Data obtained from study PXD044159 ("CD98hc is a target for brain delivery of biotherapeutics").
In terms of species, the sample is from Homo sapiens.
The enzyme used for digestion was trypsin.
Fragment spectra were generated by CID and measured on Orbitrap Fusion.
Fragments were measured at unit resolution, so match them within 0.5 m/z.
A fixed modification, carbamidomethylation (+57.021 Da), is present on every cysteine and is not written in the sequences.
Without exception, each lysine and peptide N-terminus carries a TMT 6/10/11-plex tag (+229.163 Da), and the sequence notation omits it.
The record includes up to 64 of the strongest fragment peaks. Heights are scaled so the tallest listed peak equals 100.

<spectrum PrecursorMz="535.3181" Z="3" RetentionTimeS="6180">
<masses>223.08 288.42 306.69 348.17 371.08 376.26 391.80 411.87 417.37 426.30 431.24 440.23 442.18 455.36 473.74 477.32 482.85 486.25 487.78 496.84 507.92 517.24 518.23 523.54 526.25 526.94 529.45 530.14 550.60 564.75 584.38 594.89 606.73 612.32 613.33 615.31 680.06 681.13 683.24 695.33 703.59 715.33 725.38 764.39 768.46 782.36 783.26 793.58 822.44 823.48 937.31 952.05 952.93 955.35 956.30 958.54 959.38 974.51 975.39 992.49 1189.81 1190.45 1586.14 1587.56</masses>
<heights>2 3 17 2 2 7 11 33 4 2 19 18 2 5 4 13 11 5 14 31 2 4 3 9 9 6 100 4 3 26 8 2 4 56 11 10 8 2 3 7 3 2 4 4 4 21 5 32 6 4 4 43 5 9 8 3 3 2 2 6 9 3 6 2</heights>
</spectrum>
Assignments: y5 612.32 | y5 2+ 306.69 | y6 +L 725.38 | y7 +P 822.44 | y7 2+ 411.87 | y8 2+ +S 455.36 | b2 +VP 426.30 | b3 +P 523.54 | b5 +GD 695.33 | b6 +S 782.36 | b6 2+ 391.80 | b7 2+ +P 440.23 | b8 +L 992.49 | b8 2+ 496.84 | b12 2+ 715.33 | b6-H2O 764.39 | b7-H2O 2+ 431.24 | b8-H2O 974.51 | b8-H2O 2+ 487.78 | precursor-H2O 3+ 529.45 | y5 13C 613.33 | b6 13C 783.26 | y7 13C 823.48
Suggested sequence: VPPGDSPLPVQLR, very strong
Modified residues: only the fixed ones
Molecular formula: C70[13C]4H123N18[15N]O20
Monoisotopic mass: 1602.9296 Da
Precursor error: +1.8 ppm
Explained intensity: 58%
Cleavages seen: 7 of 12
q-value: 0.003
Source protein: Laminin subunit gamma-3 (LAMC3, Q9Y6N6)
Residues: 564-576
Precursor neutral mass: 1602.932 Da
Residues whose order the peaks leave open: V1-P2, G4-D5, P9-L12